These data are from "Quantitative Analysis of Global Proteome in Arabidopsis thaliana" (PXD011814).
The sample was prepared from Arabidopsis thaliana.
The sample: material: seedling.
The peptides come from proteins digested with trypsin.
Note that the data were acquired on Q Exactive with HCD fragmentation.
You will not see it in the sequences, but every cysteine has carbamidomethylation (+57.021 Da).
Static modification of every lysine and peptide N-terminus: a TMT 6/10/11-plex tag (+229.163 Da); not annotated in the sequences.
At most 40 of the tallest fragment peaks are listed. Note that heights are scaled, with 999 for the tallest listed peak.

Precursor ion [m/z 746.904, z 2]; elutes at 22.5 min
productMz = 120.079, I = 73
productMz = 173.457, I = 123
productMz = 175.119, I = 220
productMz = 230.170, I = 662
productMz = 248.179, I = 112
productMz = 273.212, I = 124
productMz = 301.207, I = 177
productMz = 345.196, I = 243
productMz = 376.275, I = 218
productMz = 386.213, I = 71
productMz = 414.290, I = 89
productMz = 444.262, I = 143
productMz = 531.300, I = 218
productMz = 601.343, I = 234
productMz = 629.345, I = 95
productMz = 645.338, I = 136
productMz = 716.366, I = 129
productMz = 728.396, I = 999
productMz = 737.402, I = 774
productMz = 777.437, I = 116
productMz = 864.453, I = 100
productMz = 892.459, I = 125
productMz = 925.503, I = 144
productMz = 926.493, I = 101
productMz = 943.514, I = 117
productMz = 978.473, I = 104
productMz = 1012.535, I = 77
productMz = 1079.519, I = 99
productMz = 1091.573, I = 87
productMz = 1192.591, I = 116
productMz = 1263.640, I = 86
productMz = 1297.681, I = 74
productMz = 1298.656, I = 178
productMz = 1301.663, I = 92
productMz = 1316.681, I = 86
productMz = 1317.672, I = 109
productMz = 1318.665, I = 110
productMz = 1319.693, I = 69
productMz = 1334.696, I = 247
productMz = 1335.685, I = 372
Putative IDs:
* AITFDDQAVQR - near certain, 99%
Molecular formula: C62[13C]4H106N17[15N]O21
Monoisotopic mass: 1491.7884 Da
Explained intensity: 34%
Bond coverage: 7 of 10
Residues whose order the peaks leave open: F4-D5, Q7-A8, V9-Q10
Assignments:
productMz = 120.079, I = 73, id = Imm-F
productMz = 173.457, I = 123, id = unknown
productMz = 175.119, I = 220, id = y1
productMz = 230.170, I = 662, id = whole tag
productMz = 248.179, I = 112, id = unknown
productMz = 273.212, I = 124, id = a1
productMz = 301.207, I = 177, id = b1
productMz = 345.196, I = 243, id = unknown
productMz = 376.275, I = 218, id = unknown
productMz = 386.213, I = 71, id = unknown
productMz = 414.290, I = 89, id = b2
productMz = 444.262, I = 143, id = unknown
productMz = 531.300, I = 218, id = unknown
productMz = 601.343, I = 234, id = y5
productMz = 629.345, I = 95, id = unknown
productMz = 645.338, I = 136, id = unknown
productMz = 716.366, I = 129, id = y6
productMz = 728.396, I = 999, id = unknown
productMz = 737.402, I = 774, id = unknown
productMz = 777.437, I = 116, id = b5
productMz = 864.453, I = 100, id = unknown
productMz = 892.459, I = 125, id = b6
productMz = 925.503, I = 144, id = unknown
productMz = 926.493, I = 101, id = unknown
productMz = 943.514, I = 117, id = unknown
productMz = 978.473, I = 104, id = y8
productMz = 1012.535, I = 77, id = unknown
productMz = 1079.519, I = 99, id = y9
productMz = 1091.573, I = 87, id = b8
productMz = 1192.591, I = 116, id = y10
productMz = 1263.640, I = 86, id = unknown
productMz = 1297.681, I = 74, id = unknown
productMz = 1298.656, I = 178, id = unknown
productMz = 1301.663, I = 92, id = b10-17
productMz = 1316.681, I = 86, id = unknown
productMz = 1317.672, I = 109, id = unknown
productMz = 1318.665, I = 110, id = b10
productMz = 1319.693, I = 69, id = unknown
productMz = 1334.696, I = 247, id = unknown
productMz = 1335.685, I = 372, id = unknown